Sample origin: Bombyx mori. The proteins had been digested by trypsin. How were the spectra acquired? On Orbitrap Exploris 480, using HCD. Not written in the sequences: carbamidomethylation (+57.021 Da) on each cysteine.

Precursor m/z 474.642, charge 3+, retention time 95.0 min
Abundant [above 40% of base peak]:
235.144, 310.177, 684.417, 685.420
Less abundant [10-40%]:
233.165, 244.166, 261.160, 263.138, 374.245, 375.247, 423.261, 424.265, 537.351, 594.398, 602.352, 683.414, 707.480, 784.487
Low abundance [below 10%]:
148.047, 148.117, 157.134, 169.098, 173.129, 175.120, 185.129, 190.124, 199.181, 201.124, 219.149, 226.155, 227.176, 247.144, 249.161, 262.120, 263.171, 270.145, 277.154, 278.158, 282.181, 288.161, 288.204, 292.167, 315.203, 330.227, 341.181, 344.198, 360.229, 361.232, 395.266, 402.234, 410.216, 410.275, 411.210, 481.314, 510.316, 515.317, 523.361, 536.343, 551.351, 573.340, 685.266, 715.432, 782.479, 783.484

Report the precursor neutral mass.
Mass (neutral) 1420.904 Da, computed as (m/z − 1.00728) × 3.

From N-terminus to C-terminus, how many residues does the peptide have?
The peptide has 14 residues.

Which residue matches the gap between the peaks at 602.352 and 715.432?
The step is 113.080; leucine or isoleucine (L/I) has residue mass 113.084 and matches it.

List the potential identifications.
ALKPALLISLSAPK
ID confidence: 99%

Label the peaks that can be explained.
- 244.17: y2
- 315.20: y3
- 402.23: y4
- 515.32: y5
- 602.35: y6
- 715.43: y7
- 185.13: b2
- 410.28: b4
- 481.31: b5
- 594.40: b6
- 707.48: b7
- 226.16: y2-H2O
- 249.16: y5-H2O++
- 157.13: a2

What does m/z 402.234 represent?
Identity of m/z 402.234: y4 - the last 4 residues (SAPK), charge 1+.

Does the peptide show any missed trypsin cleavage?
Count: 0.